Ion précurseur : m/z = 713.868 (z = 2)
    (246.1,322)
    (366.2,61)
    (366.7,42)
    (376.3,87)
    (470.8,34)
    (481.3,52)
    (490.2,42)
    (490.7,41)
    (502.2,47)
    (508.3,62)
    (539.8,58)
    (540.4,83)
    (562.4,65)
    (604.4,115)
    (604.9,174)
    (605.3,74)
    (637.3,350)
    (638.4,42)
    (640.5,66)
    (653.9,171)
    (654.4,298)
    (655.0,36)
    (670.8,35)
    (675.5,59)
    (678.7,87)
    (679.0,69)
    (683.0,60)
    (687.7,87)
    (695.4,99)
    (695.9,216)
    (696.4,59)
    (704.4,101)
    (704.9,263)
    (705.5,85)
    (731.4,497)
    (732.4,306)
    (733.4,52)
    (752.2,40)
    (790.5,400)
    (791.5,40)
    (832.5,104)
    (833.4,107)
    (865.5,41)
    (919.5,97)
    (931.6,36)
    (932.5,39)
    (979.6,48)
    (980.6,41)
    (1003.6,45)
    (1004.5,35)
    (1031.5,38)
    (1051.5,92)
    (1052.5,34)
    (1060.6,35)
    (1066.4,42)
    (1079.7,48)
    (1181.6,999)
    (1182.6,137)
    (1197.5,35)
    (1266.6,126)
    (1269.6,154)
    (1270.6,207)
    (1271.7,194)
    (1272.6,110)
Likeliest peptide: (tmtpro)-AWLDEFDAR
Chance of being right: 0.99
Mods: a TMTpro tag on the N-terminus | Elemental formula: C59[13C]7H96N14[15N]2O19 | Theoretical neutral mass: 1425.7213 Da | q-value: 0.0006 | Protein: Uncharacterized protein (KY5_4364, A0A291QCN0) | Termini: one end was not made by the enzyme
Ion assignments:
ion	m/z
y2	246.1
b1	376.3
y4-H2O	490.2
y4	508.3
b2	562.4
y5	637.3
y5 isotope	638.4
b3	675.5
precursor-H2O 2+	704.9
y6	752.2
b4	790.5
b4 isotope	791.5
y7	865.5
b5	919.5
y8	1051.5
y8 isotope	1052.5
b6	1066.4
b7	1181.6
b7 isotope	1182.6

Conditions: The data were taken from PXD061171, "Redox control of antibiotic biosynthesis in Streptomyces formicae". The sample was sourced from Streptomyces formicae. Digest: trypsin. Measured on Orbitrap Eclipse (CID). Low-resolution MS/MS; allow 0.5 m/z on fragment masses.